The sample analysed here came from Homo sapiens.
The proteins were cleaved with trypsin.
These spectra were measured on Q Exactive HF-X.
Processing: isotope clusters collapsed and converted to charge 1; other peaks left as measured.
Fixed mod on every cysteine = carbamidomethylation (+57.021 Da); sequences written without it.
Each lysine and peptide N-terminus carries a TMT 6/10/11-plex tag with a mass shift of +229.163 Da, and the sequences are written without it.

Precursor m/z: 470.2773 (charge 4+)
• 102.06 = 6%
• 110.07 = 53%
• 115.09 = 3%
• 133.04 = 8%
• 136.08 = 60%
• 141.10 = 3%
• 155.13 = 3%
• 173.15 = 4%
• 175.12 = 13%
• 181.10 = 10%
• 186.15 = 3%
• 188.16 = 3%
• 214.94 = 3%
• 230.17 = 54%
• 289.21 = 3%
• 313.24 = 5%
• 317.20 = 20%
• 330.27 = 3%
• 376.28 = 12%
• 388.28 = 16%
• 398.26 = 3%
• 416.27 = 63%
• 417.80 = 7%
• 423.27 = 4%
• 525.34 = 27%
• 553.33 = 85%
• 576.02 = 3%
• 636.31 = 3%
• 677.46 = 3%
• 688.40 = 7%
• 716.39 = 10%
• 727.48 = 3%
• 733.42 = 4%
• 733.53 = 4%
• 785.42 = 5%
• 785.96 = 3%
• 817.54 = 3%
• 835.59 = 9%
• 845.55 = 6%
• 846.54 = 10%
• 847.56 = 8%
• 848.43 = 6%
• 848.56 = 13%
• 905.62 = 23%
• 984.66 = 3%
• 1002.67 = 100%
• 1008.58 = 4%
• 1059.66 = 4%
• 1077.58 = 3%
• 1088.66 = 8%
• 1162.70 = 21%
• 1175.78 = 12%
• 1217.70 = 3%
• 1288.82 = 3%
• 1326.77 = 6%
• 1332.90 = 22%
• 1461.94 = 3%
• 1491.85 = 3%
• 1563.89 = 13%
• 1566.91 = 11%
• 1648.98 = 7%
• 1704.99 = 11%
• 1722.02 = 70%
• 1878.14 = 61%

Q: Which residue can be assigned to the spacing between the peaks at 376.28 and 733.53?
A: Gap of 357.25 observed, consistent with residue mass 357.26 for lysine (K) with a TMT 6/10/11-plex tag.

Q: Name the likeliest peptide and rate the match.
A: SVHYCPATKK (confidence 99%)

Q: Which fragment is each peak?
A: 110.07 is imm(H); 133.04 is imm(C(cam)); 136.08 is imm(Y); 230.17 is cleaved tag; 289.21 is a1; 317.20 is b1; 376.28 is y1; 388.28 is a2; 398.26 is b2-H2O; 416.27 is b2; 417.80 is y3^2+; 525.34 is a3; 553.33 is b3; 688.40 is a4; 716.39 is b4; 733.53 is y2; 905.62 is y4; 984.66 is y5-H2O; 1002.67 is y5; 1162.70 is y6

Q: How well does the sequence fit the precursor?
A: The computed m/z is 470.2773; the error is therefore 0.0 ppm.

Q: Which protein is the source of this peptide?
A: DNA replication licensing factor MCM3 (MCM3, P25205), residues 144 to 153.